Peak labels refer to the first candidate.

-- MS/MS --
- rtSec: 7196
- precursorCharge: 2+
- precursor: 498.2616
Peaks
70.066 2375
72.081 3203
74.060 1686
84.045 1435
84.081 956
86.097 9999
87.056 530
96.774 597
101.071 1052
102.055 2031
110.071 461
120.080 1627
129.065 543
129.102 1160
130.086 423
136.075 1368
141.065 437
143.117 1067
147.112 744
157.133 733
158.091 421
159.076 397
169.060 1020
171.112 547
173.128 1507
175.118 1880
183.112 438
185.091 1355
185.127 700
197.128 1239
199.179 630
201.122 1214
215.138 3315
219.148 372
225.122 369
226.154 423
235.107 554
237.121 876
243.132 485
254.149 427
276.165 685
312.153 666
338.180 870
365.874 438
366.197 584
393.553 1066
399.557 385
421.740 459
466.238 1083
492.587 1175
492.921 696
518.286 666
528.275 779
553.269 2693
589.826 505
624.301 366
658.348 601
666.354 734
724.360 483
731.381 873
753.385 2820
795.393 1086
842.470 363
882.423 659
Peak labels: Imm-E-H2O (84.05); Imm-L/I (86.10); Imm-Q (101.07); a1 (102.06); Imm-Y (136.08); y1-NH3 (158.09); int IS-CO (173.13); y1 (175.12); int IS-H2O (183.11); int IS (201.12); a2 (215.14); b2-H2O (225.12); b2 (243.13); b3-H2O (312.15); y2 (338.18); y3 (466.24); y4 (553.27); y5 (666.35); y6 (753.39)
Suggested sequence: EISLSQYR [90%]; or LSAGDLTYR [5%]
Different peptides fit this precursor.
Chemical formula: C43H70N12O15 | Mass error: +0.3 ppm | Intensity explained: 48%

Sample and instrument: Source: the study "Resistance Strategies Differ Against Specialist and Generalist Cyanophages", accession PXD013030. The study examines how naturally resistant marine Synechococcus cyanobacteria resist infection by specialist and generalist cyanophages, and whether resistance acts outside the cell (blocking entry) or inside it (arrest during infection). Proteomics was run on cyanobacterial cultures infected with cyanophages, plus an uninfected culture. Conditions of this sample: organism: Synechococcus; treatment: cyanophage infection. Digestion protease: trypsin. Fragmentation: HCD; instrument: Q Exactive.